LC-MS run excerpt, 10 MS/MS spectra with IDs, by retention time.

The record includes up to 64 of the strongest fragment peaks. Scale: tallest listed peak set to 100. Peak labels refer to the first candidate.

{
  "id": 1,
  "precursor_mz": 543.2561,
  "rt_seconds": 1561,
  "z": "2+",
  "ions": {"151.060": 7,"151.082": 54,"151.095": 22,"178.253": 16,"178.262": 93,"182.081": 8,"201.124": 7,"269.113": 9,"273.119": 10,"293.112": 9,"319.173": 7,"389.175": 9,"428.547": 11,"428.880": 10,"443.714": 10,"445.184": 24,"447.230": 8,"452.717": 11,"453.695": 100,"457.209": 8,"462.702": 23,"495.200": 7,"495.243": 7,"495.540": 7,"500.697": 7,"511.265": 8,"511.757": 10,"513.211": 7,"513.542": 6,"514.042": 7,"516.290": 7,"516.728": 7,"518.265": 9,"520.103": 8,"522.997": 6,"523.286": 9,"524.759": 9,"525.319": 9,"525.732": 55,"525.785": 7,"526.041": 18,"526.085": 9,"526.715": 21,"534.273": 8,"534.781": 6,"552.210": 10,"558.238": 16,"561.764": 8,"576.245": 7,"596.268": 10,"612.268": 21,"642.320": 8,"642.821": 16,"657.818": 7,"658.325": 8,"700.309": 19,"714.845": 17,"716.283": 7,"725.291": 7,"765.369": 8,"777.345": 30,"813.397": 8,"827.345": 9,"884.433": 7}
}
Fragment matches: 182.08 (y(1) +Y), 269.11 (y(2) +S), 700.31 (y(5) +RQM[+15.9949]), 813.40 (y(6) +L), 884.43 (y(7) +A), 273.12 (b(3) +NSA), 452.72 (b(8)^2), 443.71 (b(8)-H2O^2)
Best candidate: NSALRQM[+15.9949]SY
Probability: 0.90

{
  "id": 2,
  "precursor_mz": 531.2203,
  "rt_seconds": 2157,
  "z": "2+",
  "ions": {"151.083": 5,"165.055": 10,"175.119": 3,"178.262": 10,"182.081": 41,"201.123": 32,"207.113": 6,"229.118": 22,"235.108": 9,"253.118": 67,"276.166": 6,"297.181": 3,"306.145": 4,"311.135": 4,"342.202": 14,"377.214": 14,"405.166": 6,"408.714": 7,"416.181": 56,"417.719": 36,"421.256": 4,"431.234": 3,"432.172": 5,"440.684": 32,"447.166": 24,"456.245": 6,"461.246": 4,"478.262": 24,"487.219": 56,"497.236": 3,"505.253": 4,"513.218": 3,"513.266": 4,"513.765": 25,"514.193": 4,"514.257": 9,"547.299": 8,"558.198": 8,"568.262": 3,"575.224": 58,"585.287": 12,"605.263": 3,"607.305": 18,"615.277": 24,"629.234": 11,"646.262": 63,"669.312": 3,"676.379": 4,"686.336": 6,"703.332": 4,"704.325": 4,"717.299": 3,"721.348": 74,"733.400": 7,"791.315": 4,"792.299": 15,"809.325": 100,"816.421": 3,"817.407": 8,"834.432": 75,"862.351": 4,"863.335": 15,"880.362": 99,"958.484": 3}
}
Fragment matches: 182.08 (y(1) +Y), 253.12 (y(2) +A), 416.18 (y(3) +Y), 487.22 (y(4) +A), 615.28 (y(5) +Q), 447.17 (b(4)), 575.22 (b(5) +Q), 646.26 (b(6) +A), 809.33 (b(7) +Y), 880.36 (b(8) +A), 235.11 (y(2)-H2O), 558.20 (b(5)-NH3), 629.23 (b(6)-NH3), 791.32 (b(7)-H2O), 792.30 (b(7)-NH3), 862.35 (b(8)-H2O), 863.34 (b(8)-NH3), 306.15 (internal AYA)
Best candidate: GM[+15.9949]NQQAYAY
Probability: 0.99
Apparently also in the isolation window: LDQEVTTTR/2 at m/z 531.77, with 175.12 (y(1)), 229.12 (b(2)), 276.17 (y(2)), 377.21 (y(3)), 478.26 (y(4)), 585.29 (b(5)), 686.34 (b(6)), 834.43 (y(7))

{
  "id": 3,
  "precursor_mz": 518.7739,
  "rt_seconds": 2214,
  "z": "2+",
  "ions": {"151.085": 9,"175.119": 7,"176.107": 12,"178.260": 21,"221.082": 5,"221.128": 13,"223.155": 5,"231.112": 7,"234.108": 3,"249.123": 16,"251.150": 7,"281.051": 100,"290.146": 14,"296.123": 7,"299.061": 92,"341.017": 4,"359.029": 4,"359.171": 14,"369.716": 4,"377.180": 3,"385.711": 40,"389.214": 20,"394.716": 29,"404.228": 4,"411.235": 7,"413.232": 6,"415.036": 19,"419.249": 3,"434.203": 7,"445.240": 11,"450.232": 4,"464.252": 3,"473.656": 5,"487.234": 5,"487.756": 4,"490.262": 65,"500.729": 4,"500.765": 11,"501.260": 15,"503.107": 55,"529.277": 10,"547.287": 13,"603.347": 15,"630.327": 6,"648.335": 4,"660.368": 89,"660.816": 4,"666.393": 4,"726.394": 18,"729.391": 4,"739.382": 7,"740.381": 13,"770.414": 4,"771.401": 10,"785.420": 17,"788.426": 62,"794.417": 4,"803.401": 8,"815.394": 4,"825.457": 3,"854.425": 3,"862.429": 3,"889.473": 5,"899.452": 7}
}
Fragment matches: 175.12 (y(1) +R), 490.26 (y(4) +DSL), 603.35 (y(5) +L), 660.37 (y(6) +G), 788.43 (y(7) +Q), 394.72 (y(7)^2), 249.12 (b(2) +TF), 377.18 (b(3) +Q), 434.20 (b(4) +G), 547.29 (b(5) +L), 862.43 (b(8) +DSL), 770.41 (y(7)-H2O), 771.40 (y(7)-NH3), 385.71 (y(7)-H2O^2), 231.11 (b(2)-H2O), 359.17 (b(3)-H2O), 529.28 (b(5)-H2O), 221.13 (a(2))
Best candidate: TFQGLDSLR
Probability: 0.95

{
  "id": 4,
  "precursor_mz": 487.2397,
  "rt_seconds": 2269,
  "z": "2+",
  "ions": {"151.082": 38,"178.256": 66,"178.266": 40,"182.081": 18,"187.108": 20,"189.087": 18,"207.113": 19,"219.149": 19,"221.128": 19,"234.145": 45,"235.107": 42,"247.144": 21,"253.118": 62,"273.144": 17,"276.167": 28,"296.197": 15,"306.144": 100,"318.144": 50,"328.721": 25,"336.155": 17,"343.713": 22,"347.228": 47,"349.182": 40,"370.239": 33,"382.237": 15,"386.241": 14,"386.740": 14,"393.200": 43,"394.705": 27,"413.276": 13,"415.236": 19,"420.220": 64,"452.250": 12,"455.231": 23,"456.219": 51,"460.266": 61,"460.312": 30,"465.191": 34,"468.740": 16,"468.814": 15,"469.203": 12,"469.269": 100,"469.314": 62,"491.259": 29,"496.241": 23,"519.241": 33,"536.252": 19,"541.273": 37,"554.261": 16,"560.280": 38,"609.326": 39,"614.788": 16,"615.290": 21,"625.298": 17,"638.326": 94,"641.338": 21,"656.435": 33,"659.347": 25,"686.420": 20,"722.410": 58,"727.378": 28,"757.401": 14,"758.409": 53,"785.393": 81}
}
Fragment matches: 349.18 (y(3) +SSR), 420.22 (y(4) +A), 491.26 (y(5) +A), 638.33 (y(6) +F), 785.39 (y(7) +F), 393.20 (y(7)^2), 189.09 (b(2) +TS), 336.16 (b(3) +F), 554.26 (b(5) +FA), 625.30 (b(6) +A), 318.14 (b(3)-H2O), 536.25 (b(5)-H2O)
Best candidate: TSFFAASSR
Probability: 0.99

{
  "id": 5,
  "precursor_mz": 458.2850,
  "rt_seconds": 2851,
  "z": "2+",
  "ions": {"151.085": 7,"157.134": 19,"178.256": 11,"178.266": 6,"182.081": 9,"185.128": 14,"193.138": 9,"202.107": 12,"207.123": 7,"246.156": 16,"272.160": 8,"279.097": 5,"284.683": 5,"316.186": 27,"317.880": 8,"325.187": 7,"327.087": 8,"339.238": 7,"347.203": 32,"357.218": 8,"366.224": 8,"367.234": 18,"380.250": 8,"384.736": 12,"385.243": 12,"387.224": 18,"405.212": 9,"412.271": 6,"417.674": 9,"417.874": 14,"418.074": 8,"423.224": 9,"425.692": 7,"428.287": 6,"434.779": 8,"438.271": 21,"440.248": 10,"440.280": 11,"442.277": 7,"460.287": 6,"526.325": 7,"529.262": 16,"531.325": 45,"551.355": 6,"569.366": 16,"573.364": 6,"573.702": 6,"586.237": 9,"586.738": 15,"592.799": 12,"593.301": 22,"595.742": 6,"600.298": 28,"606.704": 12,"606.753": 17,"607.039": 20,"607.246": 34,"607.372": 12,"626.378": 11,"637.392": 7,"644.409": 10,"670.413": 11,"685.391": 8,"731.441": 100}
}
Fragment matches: 246.16 (y(2) +AR), 347.20 (y(3) +T), 531.33 (y(5) +IA), 644.41 (y(6) +L), 731.44 (y(7) +S), 366.22 (y(7)^2), 185.13 (b(2) +AL), 272.16 (b(3) +S), 385.24 (b(4) +L), 569.37 (b(6) +IA), 670.41 (b(7) +T), 357.22 (y(7)-H2O^2), 367.23 (b(4)-H2O), 551.36 (b(6)-H2O), 157.13 (a(2))
Best candidate: ALSLIATAR
Probability: 0.98

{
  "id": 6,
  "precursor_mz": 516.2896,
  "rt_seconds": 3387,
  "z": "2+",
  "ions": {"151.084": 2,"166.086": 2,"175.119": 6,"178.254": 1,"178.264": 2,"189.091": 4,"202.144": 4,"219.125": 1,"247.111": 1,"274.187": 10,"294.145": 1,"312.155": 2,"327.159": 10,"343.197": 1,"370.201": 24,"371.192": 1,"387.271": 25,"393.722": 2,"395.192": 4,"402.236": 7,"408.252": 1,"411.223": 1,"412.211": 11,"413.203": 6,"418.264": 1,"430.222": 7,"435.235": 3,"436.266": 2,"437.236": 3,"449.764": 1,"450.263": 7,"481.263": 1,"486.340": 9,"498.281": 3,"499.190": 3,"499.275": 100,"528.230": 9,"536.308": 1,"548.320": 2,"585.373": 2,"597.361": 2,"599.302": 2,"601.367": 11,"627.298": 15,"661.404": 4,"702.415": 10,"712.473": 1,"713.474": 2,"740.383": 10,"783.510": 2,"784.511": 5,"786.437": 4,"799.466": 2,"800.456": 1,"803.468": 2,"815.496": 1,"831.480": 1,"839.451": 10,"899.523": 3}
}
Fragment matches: 175.12 (y(1) +R), 274.19 (y(2) +V), 387.27 (y(3) +L), 486.34 (y(4) +V), 601.37 (y(5) +D), 702.42 (y(6) +T), 815.50 (y(7) +I), 408.25 (y(7)^2), 343.20 (y(6)-NH3^2), 312.16 (b(3)-H2O), 413.20 (b(4)-H2O), 528.23 (b(5)-H2O), 627.30 (b(6)-H2O), 740.38 (b(7)-H2O), 839.45 (b(8)-H2O)
Best candidate: ESITDVLVR
Probability: 0.99

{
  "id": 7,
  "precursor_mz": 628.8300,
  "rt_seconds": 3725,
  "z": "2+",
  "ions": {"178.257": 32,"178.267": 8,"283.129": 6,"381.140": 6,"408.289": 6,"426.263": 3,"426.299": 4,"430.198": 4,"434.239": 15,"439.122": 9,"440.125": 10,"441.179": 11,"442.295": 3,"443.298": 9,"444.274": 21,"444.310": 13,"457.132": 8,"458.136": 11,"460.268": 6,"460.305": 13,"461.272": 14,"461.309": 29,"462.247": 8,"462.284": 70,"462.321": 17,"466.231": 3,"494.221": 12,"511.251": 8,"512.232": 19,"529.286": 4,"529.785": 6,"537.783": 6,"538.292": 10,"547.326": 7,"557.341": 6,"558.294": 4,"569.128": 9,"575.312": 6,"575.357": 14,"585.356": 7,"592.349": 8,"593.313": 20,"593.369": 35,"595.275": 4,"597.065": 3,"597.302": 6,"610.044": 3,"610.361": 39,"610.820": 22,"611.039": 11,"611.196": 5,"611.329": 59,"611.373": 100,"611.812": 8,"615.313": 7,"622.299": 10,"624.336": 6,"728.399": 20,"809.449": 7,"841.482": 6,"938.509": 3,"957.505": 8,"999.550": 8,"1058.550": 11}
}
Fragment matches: 283.13 (y(2) +TY), 430.20 (y(3) +F), 558.29 (y(4) +K), 615.31 (y(5) +G), 728.40 (y(6) +L), 841.48 (y(7) +L), 999.55 (y(9) +GT), 538.29 (b(10)^2), 597.30 (y(5)-H2O), 511.25 (b(5)-H2O), 512.23 (b(5)-NH3), 624.34 (b(6)-H2O), 809.45 (b(8)-H2O), 957.51 (b(9)-NH3), 1058.55 (b(10)-NH3), 529.29 (b(10)-H2O^2), 529.79 (b(10)-NH3^2)
Best candidate: QEGTLLGKFTY
Probability: 0.99

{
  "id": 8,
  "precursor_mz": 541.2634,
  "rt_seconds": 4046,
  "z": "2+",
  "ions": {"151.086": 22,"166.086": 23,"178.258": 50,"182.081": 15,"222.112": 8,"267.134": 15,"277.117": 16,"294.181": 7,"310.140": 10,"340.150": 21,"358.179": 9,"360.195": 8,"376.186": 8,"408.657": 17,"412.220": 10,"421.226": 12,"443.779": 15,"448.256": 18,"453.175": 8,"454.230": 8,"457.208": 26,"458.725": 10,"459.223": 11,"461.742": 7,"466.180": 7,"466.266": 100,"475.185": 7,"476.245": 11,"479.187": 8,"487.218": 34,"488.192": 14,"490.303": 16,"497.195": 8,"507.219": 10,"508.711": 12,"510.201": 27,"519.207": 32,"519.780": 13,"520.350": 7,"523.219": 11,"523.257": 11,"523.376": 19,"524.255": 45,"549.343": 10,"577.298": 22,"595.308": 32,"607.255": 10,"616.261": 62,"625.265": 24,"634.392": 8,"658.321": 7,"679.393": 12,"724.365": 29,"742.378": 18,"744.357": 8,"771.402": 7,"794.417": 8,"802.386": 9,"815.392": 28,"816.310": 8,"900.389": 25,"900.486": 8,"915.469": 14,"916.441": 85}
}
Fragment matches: 166.09 (y(1) +F), 267.13 (y(2) +T), 466.27 (y(4) +KA), 595.31 (y(5) +E), 742.38 (y(6) +F), 421.23 (y(7)^2 +V), 340.15 (b(3) +[-17.0265]-QEV), 487.22 (b(4) +F), 616.26 (b(5) +E), 744.36 (b(6) +K), 815.39 (b(7) +A), 916.44 (b(8) +T), 458.73 (b(8)^2), 448.26 (y(4)-H2O), 577.30 (y(5)-H2O), 724.37 (y(6)-H2O), 412.22 (y(7)-H2O^2), 459.22 (a(4)), 277.12 (internal FE), 376.19 (internal EVF)
Best candidate: [-17.0265]-QEVFEKATF
Probability: 0.99

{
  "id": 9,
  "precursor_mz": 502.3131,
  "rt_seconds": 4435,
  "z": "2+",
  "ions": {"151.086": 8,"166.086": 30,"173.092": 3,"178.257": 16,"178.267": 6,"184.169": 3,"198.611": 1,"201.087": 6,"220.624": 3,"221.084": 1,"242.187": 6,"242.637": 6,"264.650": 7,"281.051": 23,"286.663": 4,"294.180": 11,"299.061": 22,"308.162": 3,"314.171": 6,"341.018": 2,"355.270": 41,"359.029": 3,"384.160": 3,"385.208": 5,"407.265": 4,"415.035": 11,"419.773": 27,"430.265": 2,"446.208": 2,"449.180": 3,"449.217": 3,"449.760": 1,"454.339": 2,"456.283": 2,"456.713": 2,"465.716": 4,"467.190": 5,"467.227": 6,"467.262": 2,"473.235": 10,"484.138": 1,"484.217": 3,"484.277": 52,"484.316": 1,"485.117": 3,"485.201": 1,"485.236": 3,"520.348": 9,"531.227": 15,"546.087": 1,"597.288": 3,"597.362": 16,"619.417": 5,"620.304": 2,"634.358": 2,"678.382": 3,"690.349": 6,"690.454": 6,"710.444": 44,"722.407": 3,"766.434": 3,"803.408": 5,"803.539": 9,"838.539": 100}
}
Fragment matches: 166.09 (y(1) +F), 294.18 (y(2) +K), 407.27 (y(3) +L), 520.35 (y(4) +I), 619.42 (y(5) +V), 690.45 (y(6) +A), 803.54 (y(7) +L), 201.09 (b(2) +AE), 314.17 (b(3) +L), 385.21 (b(4) +A), 484.28 (b(5) +V), 597.36 (b(6) +I), 710.44 (b(7) +L), 838.54 (b(8) +K), 419.77 (b(8)^2), 173.09 (a(2)), 456.28 (a(5)), 242.19 (internal LK), 355.27 (internal ILK), 454.34 (internal VILK)
Best candidate: AELAVILKF
Probability: 0.99

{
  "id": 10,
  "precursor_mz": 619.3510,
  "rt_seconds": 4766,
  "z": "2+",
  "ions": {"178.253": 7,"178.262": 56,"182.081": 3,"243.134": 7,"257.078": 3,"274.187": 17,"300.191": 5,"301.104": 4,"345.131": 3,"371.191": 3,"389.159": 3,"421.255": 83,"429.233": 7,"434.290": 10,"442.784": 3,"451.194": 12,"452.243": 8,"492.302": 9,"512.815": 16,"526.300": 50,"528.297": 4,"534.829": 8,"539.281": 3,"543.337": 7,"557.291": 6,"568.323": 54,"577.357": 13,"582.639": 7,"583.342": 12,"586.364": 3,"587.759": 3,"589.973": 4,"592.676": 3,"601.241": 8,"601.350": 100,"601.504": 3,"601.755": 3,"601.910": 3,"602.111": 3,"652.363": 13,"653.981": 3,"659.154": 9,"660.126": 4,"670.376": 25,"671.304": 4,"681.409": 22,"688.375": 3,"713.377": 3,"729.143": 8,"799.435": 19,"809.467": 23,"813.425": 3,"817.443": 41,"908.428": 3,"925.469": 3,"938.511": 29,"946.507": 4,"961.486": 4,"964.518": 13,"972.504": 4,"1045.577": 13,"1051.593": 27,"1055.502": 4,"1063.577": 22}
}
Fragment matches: 274.19 (y(2) +VR), 421.26 (y(3) +F), 568.32 (y(4) +F), 681.41 (y(5) +L), 809.47 (y(6) +Q), 938.51 (y(7) +E), 1051.59 (y(8) +I), 526.30 (y(8)^2), 300.19 (b(3) +SVI), 429.23 (b(4) +E), 557.29 (b(5) +Q), 670.38 (b(6) +L), 817.44 (b(7) +F), 964.52 (b(8) +F), 1063.58 (b(9) +V), 539.28 (b(5)-H2O), 652.36 (b(6)-H2O), 799.44 (b(7)-H2O), 946.51 (b(8)-H2O), 1045.58 (b(9)-H2O), 243.13 (internal IE), 371.19 (internal IEQ)
Best candidate: SVIEQLFFVR
Probability: 0.99

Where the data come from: Organism(s): Homo sapiens. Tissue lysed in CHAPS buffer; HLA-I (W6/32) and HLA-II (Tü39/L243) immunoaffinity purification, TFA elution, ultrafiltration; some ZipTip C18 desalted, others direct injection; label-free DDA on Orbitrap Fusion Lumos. Conditions of this sample: material: brain tumor tissue; clinical group: medulloblastoma; extract: HLA class I immunoprecipitation (W6/32). Protease digestion: not performed. MS instrument: Orbitrap Fusion Lumos | fragmentation: CID.